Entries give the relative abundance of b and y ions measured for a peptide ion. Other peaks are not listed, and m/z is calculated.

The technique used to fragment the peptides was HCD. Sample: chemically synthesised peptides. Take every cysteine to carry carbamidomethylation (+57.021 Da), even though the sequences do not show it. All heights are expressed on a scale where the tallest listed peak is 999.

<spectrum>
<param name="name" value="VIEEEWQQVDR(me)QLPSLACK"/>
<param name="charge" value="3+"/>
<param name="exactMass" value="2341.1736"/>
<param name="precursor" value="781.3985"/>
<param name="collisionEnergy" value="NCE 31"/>
<peak_mz>147.113 213.160 307.143 338.178 342.202 378.181 471.245 601.322 650.856 675.349 714.885 778.914 788.433 871.954 936.475 1000.997 1065.518 1086.609 1122.060</peak_mz>
<rel_int>40 240 140 20 40 90 40 60 30 370 100 150 20 290 270 370 999 50 140</rel_int>
<ion>"y1" "b2" "y2" "y6++" "b3" "y3" "b4" "y10++" "y11++" "y6" "y12++" "y13++" "y7" "y14++" "y15++" "y16++" "y17++" "y9" "y18++"</ion>
</spectrum>

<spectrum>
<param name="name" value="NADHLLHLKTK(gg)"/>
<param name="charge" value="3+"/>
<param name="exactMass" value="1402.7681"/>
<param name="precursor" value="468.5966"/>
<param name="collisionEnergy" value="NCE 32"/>
<peak_mz>186.087 261.156 301.114 362.203 370.724 401.204 438.173 483.808 490.298 521.793 551.257 552.338 572.317 603.382 609.851 645.370 664.341 740.441 801.400 853.525 914.484 966.609</peak_mz>
<rel_int>549 450 80 679 210 140 240 100 569 150 509 320 250 659 380 999 500 589 240 490 170 120</rel_int>
<ion>"b2" "y1" "b3" "y2" "y5++" "b7++" "b4" "y7++" "y3" "b9++" "b5" "y8++" "b10++" "y4" "y9++" "y10++" "b6" "y5" "b7" "y6" "b8" "y7"</ion>
</spectrum>

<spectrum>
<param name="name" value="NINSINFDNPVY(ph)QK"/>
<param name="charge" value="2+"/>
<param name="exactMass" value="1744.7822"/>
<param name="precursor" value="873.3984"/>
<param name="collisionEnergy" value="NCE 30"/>
<peak_mz>147.113 228.134 275.171 342.177 429.209 518.201 617.269 714.322 828.365 943.392 1090.460 1204.503 1317.588 1404.620</peak_mz>
<rel_int>80 819 90 210 340 759 60 999 380 410 350 749 240 280</rel_int>
<ion>"y1" "b2" "y2" "b3" "b4" "y3" "y4" "y5" "y6" "y7" "y8" "y9" "y10" "y11"</ion>
</spectrum>

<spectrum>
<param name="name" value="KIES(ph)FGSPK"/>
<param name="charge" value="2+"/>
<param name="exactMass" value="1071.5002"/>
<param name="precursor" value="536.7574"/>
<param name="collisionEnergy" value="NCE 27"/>
<peak_mz>147.113 242.186 244.166 331.198 371.229 388.219 535.287 538.227 702.286 742.317 829.349 831.328 926.402 944.412</peak_mz>
<rel_int>128 179 999 154 167 103 295 13 192 51 256 231 51 346</rel_int>
<ion>"y1" "b2" "y2" "y3" "b3" "y4" "y5" "b4" "y6" "b6" "b7" "y7" "b8" "y8"</ion>
</spectrum>